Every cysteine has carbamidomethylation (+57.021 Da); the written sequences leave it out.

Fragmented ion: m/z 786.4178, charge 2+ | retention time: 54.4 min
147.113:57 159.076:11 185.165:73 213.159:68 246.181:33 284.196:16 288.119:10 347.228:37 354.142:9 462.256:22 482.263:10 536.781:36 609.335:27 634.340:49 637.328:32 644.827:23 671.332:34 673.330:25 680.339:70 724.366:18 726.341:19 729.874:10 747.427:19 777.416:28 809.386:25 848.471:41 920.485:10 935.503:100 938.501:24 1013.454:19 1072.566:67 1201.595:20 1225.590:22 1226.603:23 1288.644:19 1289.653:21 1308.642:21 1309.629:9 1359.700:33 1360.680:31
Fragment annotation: 147.113 y1, 159.076 int AS, 185.165 a2, 213.159 b2, 246.181 y2, 284.196 b3, 288.119 int ASE, 347.228 y3, 354.142 int SEH, 462.256 y4, 482.263 b5-H2O, 536.781 y10²⁺, 609.335 a6, 634.340 y6, 637.328 b6, 644.827 y12²⁺, 671.332 y13-H2O²⁺, 680.339 y13²⁺, 724.366 b7, 729.874 y14²⁺, 747.427 y7, 777.416 precursor-H2O²⁺, 848.471 y8, 920.485 b9-H2O, 935.503 y9, 938.501 b9, 1072.566 y10, 1201.595 y11, 1225.590 b12, 1226.603 b12+i, 1288.644 y12, 1289.653 y12+i, 1308.642 b13-H2O
Candidates, best first:
1. LVASEHSTITADTVK | 99%
Modifications: none | Monoisotopic mass: 1570.8203 Da | Backbone bonds with an ion: 13 of 14 | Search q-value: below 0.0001 | Protein's organism: Bdellovibrio bacteriovorus | Neutral mass: 1570.821 Da | Order not shown by the fragments: T10-A11

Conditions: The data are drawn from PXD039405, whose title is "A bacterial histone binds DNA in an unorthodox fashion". The sample: organism: Bdellovibrio bacteriovorus; material: cells; extract: whole cell extract; method: Q Exactive, HCD, 120 min gradient. Digestion: trypsin. The fragmentation method was HCD.